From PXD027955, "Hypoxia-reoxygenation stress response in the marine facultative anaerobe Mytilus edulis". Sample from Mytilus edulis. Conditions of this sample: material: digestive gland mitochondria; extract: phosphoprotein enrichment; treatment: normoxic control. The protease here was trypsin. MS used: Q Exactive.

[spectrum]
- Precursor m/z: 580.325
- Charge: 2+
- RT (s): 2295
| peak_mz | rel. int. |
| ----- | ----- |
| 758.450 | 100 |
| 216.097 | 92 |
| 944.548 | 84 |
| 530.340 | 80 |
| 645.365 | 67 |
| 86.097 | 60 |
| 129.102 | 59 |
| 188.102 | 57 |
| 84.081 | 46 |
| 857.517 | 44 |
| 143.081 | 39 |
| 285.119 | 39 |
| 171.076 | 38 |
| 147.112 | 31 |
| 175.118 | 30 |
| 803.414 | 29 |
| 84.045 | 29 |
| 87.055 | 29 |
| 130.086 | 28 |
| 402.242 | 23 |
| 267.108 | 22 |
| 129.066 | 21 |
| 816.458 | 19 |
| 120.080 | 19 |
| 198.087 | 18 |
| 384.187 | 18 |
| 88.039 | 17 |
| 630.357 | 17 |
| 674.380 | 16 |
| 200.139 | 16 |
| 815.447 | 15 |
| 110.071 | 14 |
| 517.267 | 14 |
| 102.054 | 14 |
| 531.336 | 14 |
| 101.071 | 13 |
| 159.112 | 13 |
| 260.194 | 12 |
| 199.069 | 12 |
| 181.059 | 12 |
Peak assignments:
ion	m/z
y(1) +K	147.112
y(5)	530.340
y(6) +D	645.365
y(7) +L	758.450
y(8) +V	857.517
y(9) +S	944.548
b(2) +NT	216.097
y(1)-H2O	129.102
y(1)-NH3	130.086
b(2)-H2O	198.087
b(2)-NH3	199.069
b(3)-H2O	285.119
b(4)-H2O	384.187
a(1)	87.055
a(2)	188.102
imm K-NH3	84.081
imm L/I	86.097
imm D	88.039
Candidate sequences:
  NTSVLDGGLRK: 99%
Mods: none | Molecular formula: C48H86N16O17 | Bonds covered: 6 of 10 | From protein: TST (MEDL_46902, A0A8S3TKD5) | Location: 126-136 | Measured neutral mass: 1158.635 Da